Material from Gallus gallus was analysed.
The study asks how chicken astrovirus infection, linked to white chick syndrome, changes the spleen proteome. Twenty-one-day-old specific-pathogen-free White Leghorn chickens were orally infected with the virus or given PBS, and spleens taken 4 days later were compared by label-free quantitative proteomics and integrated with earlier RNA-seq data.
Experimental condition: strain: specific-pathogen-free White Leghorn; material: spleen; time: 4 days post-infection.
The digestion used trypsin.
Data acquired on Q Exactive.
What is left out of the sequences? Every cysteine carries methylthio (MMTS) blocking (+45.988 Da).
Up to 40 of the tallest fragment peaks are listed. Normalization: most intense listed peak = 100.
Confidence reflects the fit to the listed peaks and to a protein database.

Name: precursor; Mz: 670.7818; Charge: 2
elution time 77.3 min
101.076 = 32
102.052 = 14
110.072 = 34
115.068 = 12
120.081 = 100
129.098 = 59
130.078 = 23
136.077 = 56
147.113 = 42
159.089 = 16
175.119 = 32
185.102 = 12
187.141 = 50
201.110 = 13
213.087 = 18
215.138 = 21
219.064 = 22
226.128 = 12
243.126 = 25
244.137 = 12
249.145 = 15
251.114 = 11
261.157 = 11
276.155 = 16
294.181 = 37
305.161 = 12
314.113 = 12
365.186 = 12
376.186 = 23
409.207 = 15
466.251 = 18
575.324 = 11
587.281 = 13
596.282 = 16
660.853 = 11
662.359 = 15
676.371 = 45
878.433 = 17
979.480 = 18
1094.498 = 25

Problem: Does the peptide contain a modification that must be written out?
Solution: Nope.

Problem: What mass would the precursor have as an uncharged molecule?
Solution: 1339.549 Da. Working: subtract the proton mass 1.00728 from the m/z, then multiply by 2.

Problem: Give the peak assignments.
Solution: 676.371 [y6]; 147.113 [y1]; 1094.498 [y10]; 219.064 [a2]; 979.480 [y9]; 878.433 [y8]; 596.282 [y11^2+]; 587.281 [y11-H2O^2+]; 365.186 [y3]

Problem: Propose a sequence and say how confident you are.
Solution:
1. CPDTSDPLTSMK | secure

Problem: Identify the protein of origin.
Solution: Myosin IXB (MYO9B, A0A8V1AFP8), residues 1902 to 1913.